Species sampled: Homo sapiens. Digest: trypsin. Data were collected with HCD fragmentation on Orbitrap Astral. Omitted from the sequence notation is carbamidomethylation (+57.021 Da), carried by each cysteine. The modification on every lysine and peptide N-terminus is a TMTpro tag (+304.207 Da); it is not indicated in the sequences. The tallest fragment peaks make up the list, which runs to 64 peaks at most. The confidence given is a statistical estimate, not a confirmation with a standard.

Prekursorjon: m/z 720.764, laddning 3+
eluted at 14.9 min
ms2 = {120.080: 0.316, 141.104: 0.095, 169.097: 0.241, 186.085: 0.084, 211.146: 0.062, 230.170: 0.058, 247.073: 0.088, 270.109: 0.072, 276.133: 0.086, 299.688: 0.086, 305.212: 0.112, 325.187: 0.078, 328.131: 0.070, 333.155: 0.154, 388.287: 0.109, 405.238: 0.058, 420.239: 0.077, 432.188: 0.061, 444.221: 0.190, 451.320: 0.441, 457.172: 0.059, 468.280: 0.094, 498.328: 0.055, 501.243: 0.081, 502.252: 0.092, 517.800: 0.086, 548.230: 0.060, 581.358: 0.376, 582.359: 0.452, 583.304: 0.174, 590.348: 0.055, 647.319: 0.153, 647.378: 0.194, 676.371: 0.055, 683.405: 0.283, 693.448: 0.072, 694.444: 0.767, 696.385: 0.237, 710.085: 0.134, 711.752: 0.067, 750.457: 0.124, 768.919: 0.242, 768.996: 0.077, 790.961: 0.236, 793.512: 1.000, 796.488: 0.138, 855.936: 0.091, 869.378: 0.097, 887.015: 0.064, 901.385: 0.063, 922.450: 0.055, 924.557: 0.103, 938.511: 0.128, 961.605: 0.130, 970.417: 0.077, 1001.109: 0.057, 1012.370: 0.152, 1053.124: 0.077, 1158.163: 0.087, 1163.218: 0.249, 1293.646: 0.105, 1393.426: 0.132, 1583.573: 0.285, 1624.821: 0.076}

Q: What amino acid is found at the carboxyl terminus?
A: K (lysine).

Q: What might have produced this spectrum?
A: YLLVPAFQGALTMK, firm

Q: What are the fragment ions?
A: 793.51 -> b4 | 694.44 -> b3 | 582.36 -> y2 | 451.32 -> y1 | 581.36 -> b2 | 120.08 -> F immonium | 683.41 -> y3 | 169.10 -> int(PA) | 444.22 -> int(PAFQ) | 333.16 -> int(FQG) | 796.49 -> y4 | 961.61 -> b6 | 305.21 -> whole tag | 924.56 -> y6 | 468.28 -> b1 | 517.80 -> y7-H2O++ | 276.13 -> int(FQ) | 186.09 -> int(QG) | 501.24 -> int(PAFQG)

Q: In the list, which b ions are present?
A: b1, b2, b3, b4 and b6.

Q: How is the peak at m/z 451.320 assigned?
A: Identity of m/z 451.320: y1 - the last residue (K), charge 1+.

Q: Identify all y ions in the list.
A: y1, y2, y3, y4 and y6.

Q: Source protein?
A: Immunoglobulin-binding protein 1 (IGBP1, P78318), residues 78 to 91.